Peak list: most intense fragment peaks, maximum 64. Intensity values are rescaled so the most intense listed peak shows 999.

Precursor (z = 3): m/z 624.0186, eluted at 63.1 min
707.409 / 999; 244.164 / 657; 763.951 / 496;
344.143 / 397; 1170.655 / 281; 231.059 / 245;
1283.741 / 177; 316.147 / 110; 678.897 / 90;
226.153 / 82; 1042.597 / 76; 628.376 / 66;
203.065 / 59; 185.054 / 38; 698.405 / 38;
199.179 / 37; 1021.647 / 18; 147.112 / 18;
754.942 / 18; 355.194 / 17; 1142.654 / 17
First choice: DDIIGTYAGLRPLLQPK
Probability: 0.99
Modifications: none
Monoisotopic mass: 1869.0360 Da
Intensity explained: 84%
Precursor neutral mass: 1869.034 Da
Residues the ladder does not order: Y7-A8, G9-Q15
Ions assigned: y1 147.112, a2 203.065, y2-H2O 226.153, b2 231.059, y2 244.164, a3 316.147, b3 344.143, y3-NH3 355.194, y11^2 628.376, y12^2 678.897, y13-H2O^2 698.405, y13^2 707.409, y14-H2O^2 754.942, y14^2 763.951, y9 1021.647

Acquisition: The sample: organism: Homo sapiens; material: dental calculus (ancient). Digestion was done with trypsin. The instrument used was Q Exactive HF.